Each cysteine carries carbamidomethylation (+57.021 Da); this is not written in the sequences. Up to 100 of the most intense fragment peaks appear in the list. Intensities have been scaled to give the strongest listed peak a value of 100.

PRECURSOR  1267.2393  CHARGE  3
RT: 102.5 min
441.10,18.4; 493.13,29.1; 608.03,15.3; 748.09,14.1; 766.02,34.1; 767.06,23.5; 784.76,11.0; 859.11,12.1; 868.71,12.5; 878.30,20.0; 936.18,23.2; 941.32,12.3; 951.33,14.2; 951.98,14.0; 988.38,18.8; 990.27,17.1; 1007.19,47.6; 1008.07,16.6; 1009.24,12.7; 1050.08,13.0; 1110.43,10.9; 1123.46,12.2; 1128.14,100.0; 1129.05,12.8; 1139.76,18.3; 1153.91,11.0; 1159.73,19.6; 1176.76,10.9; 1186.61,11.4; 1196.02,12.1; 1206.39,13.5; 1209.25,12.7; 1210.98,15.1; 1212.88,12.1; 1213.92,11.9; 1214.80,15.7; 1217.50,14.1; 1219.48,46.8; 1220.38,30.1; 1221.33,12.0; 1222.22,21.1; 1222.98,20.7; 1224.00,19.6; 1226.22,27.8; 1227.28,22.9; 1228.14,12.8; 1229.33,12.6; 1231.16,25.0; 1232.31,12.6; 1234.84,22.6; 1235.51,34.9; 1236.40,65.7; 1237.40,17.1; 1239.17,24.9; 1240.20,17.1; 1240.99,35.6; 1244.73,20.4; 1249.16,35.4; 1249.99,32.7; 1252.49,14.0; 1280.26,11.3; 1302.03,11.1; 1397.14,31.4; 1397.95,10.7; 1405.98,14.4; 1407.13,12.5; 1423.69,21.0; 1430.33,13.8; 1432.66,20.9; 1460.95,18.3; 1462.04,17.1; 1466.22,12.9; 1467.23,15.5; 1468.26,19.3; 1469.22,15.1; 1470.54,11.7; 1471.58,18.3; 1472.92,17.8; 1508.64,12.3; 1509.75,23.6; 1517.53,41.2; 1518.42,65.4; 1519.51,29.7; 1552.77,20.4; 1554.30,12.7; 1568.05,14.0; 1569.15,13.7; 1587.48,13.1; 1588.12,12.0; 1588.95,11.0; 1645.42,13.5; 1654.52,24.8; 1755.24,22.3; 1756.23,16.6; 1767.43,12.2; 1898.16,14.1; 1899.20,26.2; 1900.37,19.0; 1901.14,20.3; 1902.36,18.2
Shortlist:
#1 FLGPFSEQTPSYLTGEFPGDYGWDTAGLSADPETF [high, 90%]
Modified residues: none
Elemental formula: C176H239N37O58
Monoisotopic mass: 3798.6890 Da
Mass error: +1.9 ppm
Share of listed intensity explained: 17%
Cleavages seen: 10 of 34
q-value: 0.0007
Cleavage: one end was not made by the enzyme
Assignments:
493.13 → y4+
608.03 → y5+
748.09 → y7-H2O+
766.02 → y7+
936.18 → y9+
951.33 → b17++
1007.19 → y10+ or b9+
1196.02 → b22++
1397.14 → b25++
1432.66 → b26++
1460.95 → b27++
1466.22 → y14+
1508.64 → b28-H2O++
1517.53 → b28++
1767.43 → b33++

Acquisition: enzyme=trypsin. Precursor fragmentation: CID. Low-resolution MS/MS; allow 0.5 m/z on fragment masses.